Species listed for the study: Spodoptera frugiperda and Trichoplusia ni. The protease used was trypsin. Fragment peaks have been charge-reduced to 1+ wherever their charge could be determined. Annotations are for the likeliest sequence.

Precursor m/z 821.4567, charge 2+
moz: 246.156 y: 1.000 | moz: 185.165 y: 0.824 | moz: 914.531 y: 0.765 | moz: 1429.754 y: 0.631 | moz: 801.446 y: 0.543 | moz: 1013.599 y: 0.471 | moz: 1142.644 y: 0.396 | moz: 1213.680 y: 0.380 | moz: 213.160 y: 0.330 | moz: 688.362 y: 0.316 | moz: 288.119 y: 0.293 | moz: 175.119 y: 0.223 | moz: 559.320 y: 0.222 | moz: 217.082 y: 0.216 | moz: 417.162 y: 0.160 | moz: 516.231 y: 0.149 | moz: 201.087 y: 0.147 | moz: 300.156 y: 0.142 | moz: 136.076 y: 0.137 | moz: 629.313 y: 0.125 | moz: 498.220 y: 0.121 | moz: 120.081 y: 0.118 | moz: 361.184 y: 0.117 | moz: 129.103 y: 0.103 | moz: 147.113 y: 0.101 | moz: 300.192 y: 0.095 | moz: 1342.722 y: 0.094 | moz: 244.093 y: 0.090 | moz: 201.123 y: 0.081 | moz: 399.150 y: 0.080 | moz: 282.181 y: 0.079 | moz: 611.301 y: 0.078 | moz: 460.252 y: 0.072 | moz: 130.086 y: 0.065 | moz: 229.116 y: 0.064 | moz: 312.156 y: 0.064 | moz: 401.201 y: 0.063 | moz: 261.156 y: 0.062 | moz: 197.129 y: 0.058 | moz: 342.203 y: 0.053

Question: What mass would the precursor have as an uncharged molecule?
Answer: By the relation M = (m/z − 1.00728) × 2, M is 1640.899 Da.

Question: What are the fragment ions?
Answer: 175.119 is y1; 246.156 is y2; 361.184 is y3; 460.252 is y4; 559.320 is y5; 688.362 is y6; 801.446 is y7; 914.531 is y8; 1013.599 is y9; 1142.644 is y10; 1213.680 is y11; 1342.722 is y12; 1429.754 is y13; 213.160 is b2; 300.192 is b3; 629.313 is b6; 282.181 is b3-H2O; 611.301 is b6-H2O; 185.165 is a2; 201.087 is internal-EA; 201.123 is internal-IS; 217.082 is internal-SE; 288.119 is internal-SEA; 300.156 is internal-AEV; 342.203 is internal-EVI; 401.201 is internal-ISEA; 417.162 is internal-SEAE

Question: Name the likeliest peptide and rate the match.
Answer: VISEAEVILEVVDAR, confident, 99%

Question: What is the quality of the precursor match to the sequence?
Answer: The expected m/z is 821.4565, making the error +0.2 ppm.

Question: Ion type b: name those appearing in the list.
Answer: b2, b3 and b6.